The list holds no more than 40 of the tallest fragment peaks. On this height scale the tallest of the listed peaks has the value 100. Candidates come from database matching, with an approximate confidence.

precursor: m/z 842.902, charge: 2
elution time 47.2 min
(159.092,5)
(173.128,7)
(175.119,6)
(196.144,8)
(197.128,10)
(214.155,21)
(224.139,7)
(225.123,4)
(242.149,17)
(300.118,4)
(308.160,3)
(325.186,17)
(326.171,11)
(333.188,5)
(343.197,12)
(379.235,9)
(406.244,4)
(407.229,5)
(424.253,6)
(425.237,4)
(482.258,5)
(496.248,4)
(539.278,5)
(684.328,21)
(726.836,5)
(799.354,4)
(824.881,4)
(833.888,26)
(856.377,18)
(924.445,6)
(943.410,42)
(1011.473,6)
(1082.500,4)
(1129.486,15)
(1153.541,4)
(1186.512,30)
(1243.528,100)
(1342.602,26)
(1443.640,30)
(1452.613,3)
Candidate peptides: {"QLTVGGWSGDSTYGTR": "99%"}
Mods: none; Intensity explained: 84%; Cleavages seen: 12 of 15; Organism: Sordaria macrospora; Neutral mass: 1683.789 Da
Labelled peaks: 159.09 imm W, 175.12 y1, 214.16 a2, 224.14 b2-H2O, 225.12 b2-NH3, 242.15 b2, 325.19 b3-H2O, 326.17 b3-NH3, 333.19 y3, 343.20 b3, 424.25 b4-H2O, 425.24 b4-NH3, 482.26 b5-NH3, 496.25 y4, 539.28 b6-NH3, 684.33 y6, 799.35 y7, 833.89 precursor-H2O++, 856.38 y8, 943.41 y9, 1129.49 y10, 1186.51 y11, 1243.53 y12, 1342.60 y13, 1443.64 y14

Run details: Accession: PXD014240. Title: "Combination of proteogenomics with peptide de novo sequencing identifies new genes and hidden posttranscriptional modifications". Species sampled: Sordaria macrospora. The sample: strain: R19027 (wild type); genotype: wild type; genome: PRJNA391581; material: mycelium; time: 7 days; medium: BMM liquid medium; method: trypsin digestion, pH 8. The digest was prepared with trypsin.